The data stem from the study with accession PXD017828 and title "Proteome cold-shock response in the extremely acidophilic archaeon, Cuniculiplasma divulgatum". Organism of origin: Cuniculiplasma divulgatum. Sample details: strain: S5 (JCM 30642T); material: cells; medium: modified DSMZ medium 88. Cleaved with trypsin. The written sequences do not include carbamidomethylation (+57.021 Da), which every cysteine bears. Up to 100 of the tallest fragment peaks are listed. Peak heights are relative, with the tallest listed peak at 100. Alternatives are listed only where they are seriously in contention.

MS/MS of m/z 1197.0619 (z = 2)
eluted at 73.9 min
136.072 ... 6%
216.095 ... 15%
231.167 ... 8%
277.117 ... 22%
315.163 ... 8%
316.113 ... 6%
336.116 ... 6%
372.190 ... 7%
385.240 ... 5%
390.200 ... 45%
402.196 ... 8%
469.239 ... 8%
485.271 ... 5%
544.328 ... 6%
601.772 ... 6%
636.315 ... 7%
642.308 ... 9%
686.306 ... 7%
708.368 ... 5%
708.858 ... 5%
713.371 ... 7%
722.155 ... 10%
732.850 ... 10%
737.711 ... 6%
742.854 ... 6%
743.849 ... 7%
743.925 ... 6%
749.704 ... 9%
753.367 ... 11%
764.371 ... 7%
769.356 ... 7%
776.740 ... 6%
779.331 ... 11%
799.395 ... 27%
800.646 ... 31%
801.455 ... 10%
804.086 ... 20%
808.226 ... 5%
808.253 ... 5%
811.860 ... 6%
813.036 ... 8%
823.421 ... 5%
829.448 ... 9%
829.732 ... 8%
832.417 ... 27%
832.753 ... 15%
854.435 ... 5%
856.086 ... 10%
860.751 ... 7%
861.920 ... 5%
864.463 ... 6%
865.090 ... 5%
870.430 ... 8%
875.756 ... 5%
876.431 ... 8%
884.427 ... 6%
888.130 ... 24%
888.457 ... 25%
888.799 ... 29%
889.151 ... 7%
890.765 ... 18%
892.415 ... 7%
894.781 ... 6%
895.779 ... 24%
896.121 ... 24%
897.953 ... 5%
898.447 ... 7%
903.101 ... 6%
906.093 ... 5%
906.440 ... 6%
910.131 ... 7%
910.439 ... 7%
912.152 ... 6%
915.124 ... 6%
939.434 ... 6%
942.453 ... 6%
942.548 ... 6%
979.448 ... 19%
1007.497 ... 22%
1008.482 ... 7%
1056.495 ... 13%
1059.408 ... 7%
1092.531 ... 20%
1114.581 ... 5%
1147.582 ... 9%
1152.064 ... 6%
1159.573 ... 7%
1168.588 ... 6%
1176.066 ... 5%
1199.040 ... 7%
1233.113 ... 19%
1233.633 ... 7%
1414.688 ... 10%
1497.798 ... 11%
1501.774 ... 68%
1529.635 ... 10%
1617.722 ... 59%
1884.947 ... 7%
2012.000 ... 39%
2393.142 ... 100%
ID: SQVSPMELENSVLSIDQEMEK
Certainty: good, 90%
Other possibilities: none
PTMs: none
Elemental formula: C99H165N25O39S2
Theoretical neutral mass: 2392.1138 Da
Backbone bonds with an ion: 7 of 20
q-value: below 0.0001
Source protein: Electron transfer flavoprotein subunit alpha (CPM_1872, A0A1N5WRW3)
Protein's organism: Cuniculiplasma divulgatum
Order not fixed by the main ion series: S1-Q2, P5-V12, D16-K21
Assigned peaks:
216.095: b2
315.163: b3
402.196: b4
779.331: y6
892.415: y7
939.434: y16-NH3^2
979.448: y8
1092.531: y9
1414.688: b13
2393.142: parent